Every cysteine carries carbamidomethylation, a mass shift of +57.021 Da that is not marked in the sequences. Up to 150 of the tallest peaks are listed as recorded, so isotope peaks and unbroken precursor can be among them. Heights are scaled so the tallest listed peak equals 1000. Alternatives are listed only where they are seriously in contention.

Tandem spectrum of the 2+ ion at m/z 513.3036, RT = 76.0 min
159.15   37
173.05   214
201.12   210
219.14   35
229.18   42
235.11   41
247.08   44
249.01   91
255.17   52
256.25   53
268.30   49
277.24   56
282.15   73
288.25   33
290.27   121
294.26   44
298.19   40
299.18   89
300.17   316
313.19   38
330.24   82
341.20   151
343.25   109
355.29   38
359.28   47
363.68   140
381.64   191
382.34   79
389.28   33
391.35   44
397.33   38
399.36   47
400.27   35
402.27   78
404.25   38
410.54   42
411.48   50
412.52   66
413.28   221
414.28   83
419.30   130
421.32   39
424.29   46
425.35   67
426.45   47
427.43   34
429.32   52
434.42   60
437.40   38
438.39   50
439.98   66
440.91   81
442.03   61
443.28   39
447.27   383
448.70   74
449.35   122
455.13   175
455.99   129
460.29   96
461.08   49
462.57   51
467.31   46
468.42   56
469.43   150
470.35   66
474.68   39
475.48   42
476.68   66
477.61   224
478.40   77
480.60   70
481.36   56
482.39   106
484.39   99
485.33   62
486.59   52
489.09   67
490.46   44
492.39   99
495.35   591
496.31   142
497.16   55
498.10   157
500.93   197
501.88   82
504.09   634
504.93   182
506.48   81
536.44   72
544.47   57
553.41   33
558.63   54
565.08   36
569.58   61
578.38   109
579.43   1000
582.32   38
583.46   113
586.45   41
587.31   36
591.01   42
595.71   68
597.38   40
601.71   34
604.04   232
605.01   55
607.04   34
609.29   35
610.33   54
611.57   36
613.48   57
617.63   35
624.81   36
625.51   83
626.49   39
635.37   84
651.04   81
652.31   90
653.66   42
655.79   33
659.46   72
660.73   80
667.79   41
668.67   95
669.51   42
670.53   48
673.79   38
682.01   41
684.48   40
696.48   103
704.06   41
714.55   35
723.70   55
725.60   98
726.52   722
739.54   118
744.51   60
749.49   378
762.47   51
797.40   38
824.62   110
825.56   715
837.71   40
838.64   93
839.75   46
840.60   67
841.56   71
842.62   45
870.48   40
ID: SLVFR(+10)LDR(+10)
Confidence: high
Lower-ranked matches: -
Error: -0.6 ppm; Explained intensity: 32%; Bond coverage: 5 of 7; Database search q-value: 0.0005; From protein: Phage protease (NCTC10702_00613, A0A380EEU7); Protein positions: 61-68; Organism: Staphylococcus aureus; Observed mass: 1024.593 Da
Peak annotations: b2 (201.12) | y4 2+ (290.27) | y2 (300.17) | y3 (413.28) | y3 isotope (414.28) | a4 (419.30) | b4-H2O (429.32) | b4 (447.27) | parent-H2O 2+ (504.09) | y4 (579.43) | b5 (613.48) | y5 or b6 (726.52) | y6 (825.56) | b7 (841.56) | b7 isotope (842.62)

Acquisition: The origin of the sample is Staphylococcus aureus subsp. aureus str. Newman. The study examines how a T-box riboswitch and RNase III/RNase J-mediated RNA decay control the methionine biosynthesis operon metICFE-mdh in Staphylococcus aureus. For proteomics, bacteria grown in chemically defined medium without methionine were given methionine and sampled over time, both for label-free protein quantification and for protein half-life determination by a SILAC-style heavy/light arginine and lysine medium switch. Digestion of the proteins employed trypsin. Precursor fragmentation: CID. Fragment masses are of low resolution, good to about 0.5 m/z.